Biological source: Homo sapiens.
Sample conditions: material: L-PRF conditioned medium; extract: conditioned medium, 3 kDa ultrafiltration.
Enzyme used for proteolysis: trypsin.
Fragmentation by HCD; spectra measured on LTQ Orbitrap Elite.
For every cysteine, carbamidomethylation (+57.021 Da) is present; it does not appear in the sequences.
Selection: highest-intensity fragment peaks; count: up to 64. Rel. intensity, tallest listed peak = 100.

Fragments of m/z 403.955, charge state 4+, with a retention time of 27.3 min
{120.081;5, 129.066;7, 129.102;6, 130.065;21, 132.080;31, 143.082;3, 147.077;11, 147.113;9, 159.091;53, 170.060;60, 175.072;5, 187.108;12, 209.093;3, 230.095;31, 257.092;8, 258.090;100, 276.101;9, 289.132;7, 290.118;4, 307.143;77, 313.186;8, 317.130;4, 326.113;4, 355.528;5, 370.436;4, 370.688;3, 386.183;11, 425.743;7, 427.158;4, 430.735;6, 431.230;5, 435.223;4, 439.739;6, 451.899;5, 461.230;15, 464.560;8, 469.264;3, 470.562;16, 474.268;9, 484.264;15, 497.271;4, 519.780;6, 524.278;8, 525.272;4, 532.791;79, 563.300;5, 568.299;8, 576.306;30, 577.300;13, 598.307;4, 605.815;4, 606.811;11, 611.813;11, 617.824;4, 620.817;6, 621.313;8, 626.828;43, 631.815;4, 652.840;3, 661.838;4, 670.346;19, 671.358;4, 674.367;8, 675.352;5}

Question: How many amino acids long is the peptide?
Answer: Length: 14 residues.

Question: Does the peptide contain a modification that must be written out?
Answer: Modifications to report: none.

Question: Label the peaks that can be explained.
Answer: 120.081 (immonium F), 159.091 (immonium W), 187.108 (y2), 355.528 (y9^3), 484.264 (y8^2), 524.278 (y9-NH3^2), 532.791 (y9^2), 576.306 (y10^2), 577.300 (y5), 617.824 (y11-H2O^2), 626.828 (y11^2), 661.838 (y12-NH3^2), 670.346 (b11^2), 674.367 (y6)

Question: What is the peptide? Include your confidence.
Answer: {"WSSTSPHRPRFSPA": "99%"}

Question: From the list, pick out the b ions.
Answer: b11.

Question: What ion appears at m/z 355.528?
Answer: m/z 355.528 corresponds to y9^3, i.e. the last 9 residues (PHRPRFSPA), charge 3+.

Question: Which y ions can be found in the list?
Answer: y2, y5, y6, y8, y9, y10 and y11.

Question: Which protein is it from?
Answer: Plasminogen (PLG, P00747), residues 127 to 140.